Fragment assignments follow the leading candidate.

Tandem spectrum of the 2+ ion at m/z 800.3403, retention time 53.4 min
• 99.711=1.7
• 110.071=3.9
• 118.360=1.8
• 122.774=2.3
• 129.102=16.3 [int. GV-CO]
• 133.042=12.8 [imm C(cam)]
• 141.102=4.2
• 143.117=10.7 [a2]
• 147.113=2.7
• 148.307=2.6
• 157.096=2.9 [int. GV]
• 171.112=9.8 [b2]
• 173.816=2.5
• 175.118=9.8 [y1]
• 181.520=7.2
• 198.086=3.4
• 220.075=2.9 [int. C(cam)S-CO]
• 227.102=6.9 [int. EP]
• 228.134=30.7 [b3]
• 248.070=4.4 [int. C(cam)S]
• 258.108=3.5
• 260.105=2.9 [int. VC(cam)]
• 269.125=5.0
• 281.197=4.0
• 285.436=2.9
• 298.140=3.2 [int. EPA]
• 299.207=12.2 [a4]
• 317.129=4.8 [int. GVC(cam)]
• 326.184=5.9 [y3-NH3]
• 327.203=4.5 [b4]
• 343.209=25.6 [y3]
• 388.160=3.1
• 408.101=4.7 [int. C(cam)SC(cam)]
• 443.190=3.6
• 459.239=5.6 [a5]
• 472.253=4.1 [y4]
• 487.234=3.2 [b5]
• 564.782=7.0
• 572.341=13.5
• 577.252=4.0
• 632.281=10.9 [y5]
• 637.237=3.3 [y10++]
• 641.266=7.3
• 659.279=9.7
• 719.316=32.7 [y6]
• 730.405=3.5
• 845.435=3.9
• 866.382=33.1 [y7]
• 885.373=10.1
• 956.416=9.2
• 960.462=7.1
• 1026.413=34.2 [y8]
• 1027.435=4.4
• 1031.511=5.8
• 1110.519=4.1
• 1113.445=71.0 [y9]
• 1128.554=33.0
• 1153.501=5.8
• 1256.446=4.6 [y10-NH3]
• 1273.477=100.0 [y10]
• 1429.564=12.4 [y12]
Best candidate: GLGVC(cam)SC(cam)FSC(cam)EPAR (prob. 0.99)
Formula: C64H102N20O22S3 | Mass error: +1.3 ppm | Intensity explained: 73% | Protein's organism: Toxoplasma gondii | Precursor neutral mass: 1598.666 Da | Order not shown by the fragments: G1-L2, P12-A13
Probable co-eluting peptide: HFADTSPEAQSVPADDASPLSGAK (3+), giving y1 (147.113), y6 (572.341), b6 (659.279), y8 (730.405), y9 (845.435), b8 (885.373), b9 (956.416), y10 (960.462), y12 (1128.554)

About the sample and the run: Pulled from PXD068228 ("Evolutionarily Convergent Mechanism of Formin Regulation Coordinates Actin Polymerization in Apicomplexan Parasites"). The sample is from Toxoplasma gondii ME49. Conditions of this sample: strain: ME49; extract: in-gel tryptic digest. Protein digestion was performed with trypsin. The instrument in this experiment was Orbitrap Eclipse.